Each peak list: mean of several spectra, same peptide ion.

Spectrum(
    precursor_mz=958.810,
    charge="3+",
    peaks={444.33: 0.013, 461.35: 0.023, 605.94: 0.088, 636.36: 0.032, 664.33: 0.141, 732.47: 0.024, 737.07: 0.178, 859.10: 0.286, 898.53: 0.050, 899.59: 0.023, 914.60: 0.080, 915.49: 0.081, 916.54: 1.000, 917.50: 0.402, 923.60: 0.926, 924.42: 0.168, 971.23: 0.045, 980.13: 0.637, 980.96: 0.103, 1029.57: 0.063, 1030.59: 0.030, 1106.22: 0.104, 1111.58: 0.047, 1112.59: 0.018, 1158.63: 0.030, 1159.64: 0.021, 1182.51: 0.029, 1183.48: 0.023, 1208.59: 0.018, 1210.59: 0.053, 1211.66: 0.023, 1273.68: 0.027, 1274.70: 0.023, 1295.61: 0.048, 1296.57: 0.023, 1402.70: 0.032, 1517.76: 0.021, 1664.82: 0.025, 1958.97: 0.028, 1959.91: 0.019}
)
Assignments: y3 at 461.35; y6 at 732.47; y8 at 916.54; y9 at 1029.57; y10 at 1158.63; y11 at 1273.68; y12 at 1402.70; y13 at 1517.76; y14 at 1664.82; y19^2 at 1106.22; b5 at 664.33; b9 at 1111.58; b10 at 1210.59; b10^2 at 605.94; b12^2 at 737.07; b14^2 at 859.10; b15^2 at 923.60; b16^2 at 980.13; b15-H2O^2 at 914.60; a5 at 636.36; y8+i at 917.50; y9+i at 1030.59; b9+i at 1112.59; y10+i at 1159.64; b10+i at 1211.66; y11+i at 1274.70
Call: (+144.10)-NNAGYPHNVVFDEDEIPSGVDVAK(+144.10)
Probability correct: 99%
Theoretical neutral mass: 2873.4075 Da | Explained intensity: 87% | Backbone bonds with an ion: 11 of 23 | Protein match: Plastocyanin major isoform, chloroplastic (DRT112, P42699) | Organism: Arabidopsis thaliana | Order not shown by the fragments: N1-Y5, P6-V9, P17-S18, G19-D21, V22-K24

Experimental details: Sample species: Arabidopsis thaliana. The fragmentation method was CID. Fragment m/z values are accurate only to about 0.5.